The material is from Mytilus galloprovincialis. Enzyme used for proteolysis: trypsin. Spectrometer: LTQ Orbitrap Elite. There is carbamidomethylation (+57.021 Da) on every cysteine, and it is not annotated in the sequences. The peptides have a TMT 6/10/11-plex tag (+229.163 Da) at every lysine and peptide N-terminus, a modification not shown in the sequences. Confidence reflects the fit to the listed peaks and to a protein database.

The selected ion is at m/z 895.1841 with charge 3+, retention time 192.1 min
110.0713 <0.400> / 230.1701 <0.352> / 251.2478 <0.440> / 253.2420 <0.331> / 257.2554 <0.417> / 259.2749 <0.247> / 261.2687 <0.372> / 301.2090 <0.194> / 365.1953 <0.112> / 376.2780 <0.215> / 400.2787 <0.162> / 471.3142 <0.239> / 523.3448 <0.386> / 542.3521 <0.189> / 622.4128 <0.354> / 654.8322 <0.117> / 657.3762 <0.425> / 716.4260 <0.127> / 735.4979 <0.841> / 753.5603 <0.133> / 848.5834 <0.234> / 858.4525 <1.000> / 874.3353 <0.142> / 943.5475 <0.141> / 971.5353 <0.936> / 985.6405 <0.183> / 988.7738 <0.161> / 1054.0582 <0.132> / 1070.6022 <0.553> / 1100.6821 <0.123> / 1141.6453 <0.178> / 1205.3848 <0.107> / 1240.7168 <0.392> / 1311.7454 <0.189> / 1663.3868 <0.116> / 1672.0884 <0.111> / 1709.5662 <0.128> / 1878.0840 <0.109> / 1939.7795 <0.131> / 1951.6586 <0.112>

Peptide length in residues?
It has 22 residues.

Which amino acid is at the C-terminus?
Lysine, i.e. K.

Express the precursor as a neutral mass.
By the relation M = (m/z − 1.00728) × 3, M is 2682.530 Da.

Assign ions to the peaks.
y1 +K: 376.2780
y2 +F: 523.3448
y3 +V: 622.4128
y4 +I: 735.4979
y5 +I: 848.5834
y6 +H: 985.6405
b1 +A: 301.2090
b2 +V: 400.2787
b3 +A: 471.3142
b4 +A: 542.3521
b5 +N(+0.98): 657.3762
b8 +GSG: 858.4525
b9 +L: 971.5353
b10 +V: 1070.6022
b11 +A: 1141.6453
b12 +V: 1240.7168
b13 +A: 1311.7454
a9: 943.5475
internal INH: 365.1953
immonium H: 110.0713
cleaved tag: 230.1701

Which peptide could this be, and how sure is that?
AVAAN(+0.98)GSGLVAVACINHIIVFK [0.99]

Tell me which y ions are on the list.
y1, y2, y3, y4, y5 and y6.

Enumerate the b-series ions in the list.
b1, b2, b3, b4, b5, b8, b9, b10, b11, b12 and b13.

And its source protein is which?
Actin-interacting protein 1 (MGAL_10B076930, A0A8B6HDB4), residues 408 to 429.

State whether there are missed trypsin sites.
None.